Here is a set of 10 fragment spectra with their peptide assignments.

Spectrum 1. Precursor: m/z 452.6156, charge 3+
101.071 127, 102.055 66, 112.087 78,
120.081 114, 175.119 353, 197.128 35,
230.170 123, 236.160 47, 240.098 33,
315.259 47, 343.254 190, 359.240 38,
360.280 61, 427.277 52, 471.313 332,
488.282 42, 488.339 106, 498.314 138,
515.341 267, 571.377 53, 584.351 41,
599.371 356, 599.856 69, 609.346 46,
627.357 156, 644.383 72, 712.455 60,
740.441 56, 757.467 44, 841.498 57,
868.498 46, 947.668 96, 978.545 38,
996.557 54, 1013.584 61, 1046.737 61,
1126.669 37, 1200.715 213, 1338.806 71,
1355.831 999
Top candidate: [+229.1629]-LQQLEALRR
Estimated probability: 99%
Fragment annotation: immonium Q = 101.071; immonium E = 102.055; immonium R-NH3 = 112.087; y1 = 175.119; intact tag = 230.170; a1 = 315.259; b1 = 343.254; y3-NH3 = 427.277; b2 = 471.313; y4-NH3 = 498.314; y4 = 515.341; a3 = 571.377; b3 = 599.371; y5-NH3 = 627.357; y5 = 644.383; b4 = 712.455; y6-NH3 = 740.441; y6 = 757.467; b5 = 841.498; y7-NH3 = 868.498; y8-NH3 = 996.557; y8 = 1013.584; precursor = 1355.831

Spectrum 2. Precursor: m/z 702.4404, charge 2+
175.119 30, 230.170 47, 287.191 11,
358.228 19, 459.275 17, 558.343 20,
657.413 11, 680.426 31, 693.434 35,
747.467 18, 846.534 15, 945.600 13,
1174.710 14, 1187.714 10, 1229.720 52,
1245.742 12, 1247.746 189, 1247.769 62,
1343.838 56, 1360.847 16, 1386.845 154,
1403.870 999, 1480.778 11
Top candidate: [+229.1629]-GATVVTGGK[+229.1629]R
Estimated probability: 90%
Fragment annotation: y1 = 175.119; intact tag = 230.170; b1 = 287.191; b2 = 358.228; b3 = 459.275; b4 = 558.343; b5 = 657.413; precursor-H2O 2+ = 693.434; y5 = 747.467; y6 = 846.534; y7 = 945.600; precursor = 1403.870

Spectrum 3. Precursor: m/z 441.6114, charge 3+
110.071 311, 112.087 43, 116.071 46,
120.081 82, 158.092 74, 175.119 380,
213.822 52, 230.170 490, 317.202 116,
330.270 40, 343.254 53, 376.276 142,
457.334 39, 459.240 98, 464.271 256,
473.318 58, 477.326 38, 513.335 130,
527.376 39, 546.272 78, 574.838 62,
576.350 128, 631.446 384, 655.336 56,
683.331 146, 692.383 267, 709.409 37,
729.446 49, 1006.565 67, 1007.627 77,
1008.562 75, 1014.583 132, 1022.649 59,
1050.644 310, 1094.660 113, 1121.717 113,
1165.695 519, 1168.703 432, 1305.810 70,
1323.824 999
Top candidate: [+229.1629]-SFLRVDK[+229.1629]
Estimated probability: 85%
Runners-up: anything else (prob. 15%)
Fragment annotation: immonium R-NH3 = 112.087; immonium F = 120.081; intact tag = 230.170; b1 = 317.202; y1 = 376.276; b2 = 464.271; y4-NH3 = 729.446

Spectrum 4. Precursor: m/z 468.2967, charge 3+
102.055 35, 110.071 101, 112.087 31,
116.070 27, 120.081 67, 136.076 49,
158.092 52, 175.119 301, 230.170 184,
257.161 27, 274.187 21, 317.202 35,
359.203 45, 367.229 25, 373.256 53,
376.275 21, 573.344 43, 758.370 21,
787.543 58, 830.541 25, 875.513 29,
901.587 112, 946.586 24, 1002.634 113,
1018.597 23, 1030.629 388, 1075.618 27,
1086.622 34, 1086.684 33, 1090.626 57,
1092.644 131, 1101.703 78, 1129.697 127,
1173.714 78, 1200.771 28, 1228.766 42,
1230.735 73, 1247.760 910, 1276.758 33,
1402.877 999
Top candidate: [+229.1629]-SIK[+229.1629]NEVVR
Estimated probability: 99%
Fragment annotation: immonium E = 102.055; immonium R-NH3 = 112.087; y1-NH3 = 158.092; y1 = 175.119; intact tag = 230.170; y2-NH3 = 257.161; y2 = 274.187; b1 = 317.202; y3 = 373.256; b3 = 787.543; b4 = 901.587; a5 = 1002.634; b5 = 1030.629; y7 = 1086.684; a6 = 1101.703; b6 = 1129.697; a7 = 1200.771; b7 = 1228.766; precursor = 1402.877

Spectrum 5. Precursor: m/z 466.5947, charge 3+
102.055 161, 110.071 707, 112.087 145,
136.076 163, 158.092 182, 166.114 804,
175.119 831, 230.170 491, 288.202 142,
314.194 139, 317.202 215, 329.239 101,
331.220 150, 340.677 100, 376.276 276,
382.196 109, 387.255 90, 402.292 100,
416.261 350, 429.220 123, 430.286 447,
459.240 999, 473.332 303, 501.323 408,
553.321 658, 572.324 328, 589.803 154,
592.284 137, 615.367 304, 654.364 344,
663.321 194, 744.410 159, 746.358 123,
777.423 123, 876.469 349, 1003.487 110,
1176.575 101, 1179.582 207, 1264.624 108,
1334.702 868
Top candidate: [+229.1629]-SLANETHQLR
Estimated probability: 99%
Fragment annotation: immonium E = 102.055; immonium H = 110.071; immonium R-NH3 = 112.087; y1-NH3 = 158.092; y1 = 175.119; intact tag = 230.170; y2 = 288.202; b1 = 317.202; a2 = 402.292; y3 = 416.261; b2 = 430.286; a3 = 473.332; b3 = 501.323; y4 = 553.321; b4 = 615.367; y5 = 654.364; b5 = 744.410

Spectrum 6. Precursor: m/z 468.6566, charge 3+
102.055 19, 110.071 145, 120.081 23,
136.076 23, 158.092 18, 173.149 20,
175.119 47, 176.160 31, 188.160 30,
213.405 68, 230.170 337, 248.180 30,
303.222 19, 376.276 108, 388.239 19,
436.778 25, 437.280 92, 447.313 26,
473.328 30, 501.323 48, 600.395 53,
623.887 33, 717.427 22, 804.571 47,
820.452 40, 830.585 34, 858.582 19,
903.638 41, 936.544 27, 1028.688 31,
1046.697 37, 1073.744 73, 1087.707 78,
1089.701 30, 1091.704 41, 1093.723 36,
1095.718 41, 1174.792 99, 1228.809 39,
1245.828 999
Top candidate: [+229.1629]-TGIVAK[+229.1629]K[+229.1629]
Estimated probability: 98%
Fragment annotation: intact tag = 230.170; a1 = 303.222; y1 = 376.276; b2 = 388.239; a3 = 473.328; b3 = 501.323; b4 = 600.395; y3 = 804.571; y4 = 903.638; b6 = 1028.688; y6 = 1073.744

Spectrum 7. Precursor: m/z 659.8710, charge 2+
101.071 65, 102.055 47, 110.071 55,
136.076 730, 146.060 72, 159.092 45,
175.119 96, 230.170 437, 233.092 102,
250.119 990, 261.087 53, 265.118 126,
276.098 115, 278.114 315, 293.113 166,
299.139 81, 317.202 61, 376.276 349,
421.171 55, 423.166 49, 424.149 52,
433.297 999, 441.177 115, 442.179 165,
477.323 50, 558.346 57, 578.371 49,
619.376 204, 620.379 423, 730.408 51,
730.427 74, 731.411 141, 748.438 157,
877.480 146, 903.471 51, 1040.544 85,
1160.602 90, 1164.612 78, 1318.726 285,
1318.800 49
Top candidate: [+229.1629]-SVGPATSLMAR
Estimated probability: 90%
Fragment annotation: y1 = 175.119; intact tag = 230.170; b1 = 317.202; y9 = 903.471

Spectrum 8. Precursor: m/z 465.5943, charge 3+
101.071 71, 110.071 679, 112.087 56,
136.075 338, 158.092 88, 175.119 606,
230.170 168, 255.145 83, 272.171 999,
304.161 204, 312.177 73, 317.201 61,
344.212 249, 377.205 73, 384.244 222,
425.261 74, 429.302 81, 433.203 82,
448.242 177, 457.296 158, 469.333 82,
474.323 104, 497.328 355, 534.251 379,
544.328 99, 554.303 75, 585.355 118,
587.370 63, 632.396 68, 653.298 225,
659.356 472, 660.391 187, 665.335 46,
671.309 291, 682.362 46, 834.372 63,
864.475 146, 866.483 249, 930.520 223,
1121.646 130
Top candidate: [+229.1629]-NLQQQELHR
Estimated probability: 99%
Fragment annotation: immonium Q = 101.071; immonium H = 110.071; immonium R-NH3 = 112.087; y1-NH3 = 158.092; y1 = 175.119; intact tag = 230.170; y2 = 312.177; b1 = 344.212; y3 = 425.261; a2 = 429.302; b2 = 457.296; y4 = 554.303; b3 = 585.355; y5-NH3 = 665.335; y5 = 682.362

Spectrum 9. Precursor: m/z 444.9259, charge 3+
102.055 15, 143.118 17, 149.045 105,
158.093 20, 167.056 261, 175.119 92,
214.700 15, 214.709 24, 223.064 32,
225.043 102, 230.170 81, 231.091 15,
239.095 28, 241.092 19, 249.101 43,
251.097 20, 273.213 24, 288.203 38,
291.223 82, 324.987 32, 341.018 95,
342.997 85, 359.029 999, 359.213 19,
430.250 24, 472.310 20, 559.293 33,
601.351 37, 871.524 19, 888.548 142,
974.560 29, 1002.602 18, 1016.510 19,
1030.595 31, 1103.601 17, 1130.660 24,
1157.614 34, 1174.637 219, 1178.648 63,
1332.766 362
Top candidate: [+229.1629]-EAENK[+229.1629]QR
Estimated probability: 90%
Fragment annotation: immonium E = 102.055; y1-NH3 = 158.093; y1 = 175.119; intact tag = 230.170; b1 = 359.213; b2 = 430.250; b3 = 559.293; y6 = 974.560; a5 = 1002.602; b5 = 1030.595; precursor = 1332.766

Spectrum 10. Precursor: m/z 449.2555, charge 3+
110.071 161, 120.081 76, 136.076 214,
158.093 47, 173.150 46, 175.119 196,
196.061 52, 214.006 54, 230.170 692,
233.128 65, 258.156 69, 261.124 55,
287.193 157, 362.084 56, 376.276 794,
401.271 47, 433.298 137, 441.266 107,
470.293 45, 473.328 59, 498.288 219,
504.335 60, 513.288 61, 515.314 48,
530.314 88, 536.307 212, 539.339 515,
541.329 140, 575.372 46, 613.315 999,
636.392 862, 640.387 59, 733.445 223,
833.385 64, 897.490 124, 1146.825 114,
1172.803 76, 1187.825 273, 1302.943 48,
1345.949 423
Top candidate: [+229.1629]-GPGGDPPYK[+229.1629]
Estimated probability: 99%
Fragment annotation: immonium Y = 136.076; intact tag = 230.170; internal PY-CO = 233.128; internal PY = 261.124; b1 = 287.193; y1 = 376.276; b3 = 441.266; a4 = 470.293; b4 = 498.288; y2 = 539.339; b5 = 613.315; y3 = 636.392; y4 = 733.445

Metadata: This one is from Homo sapiens. Digestion enzyme: trypsin. Acquired on Q Exactive HF-X. Multiply charged fragments may be listed at their singly charged m/z, since the data were charge-deconvoluted.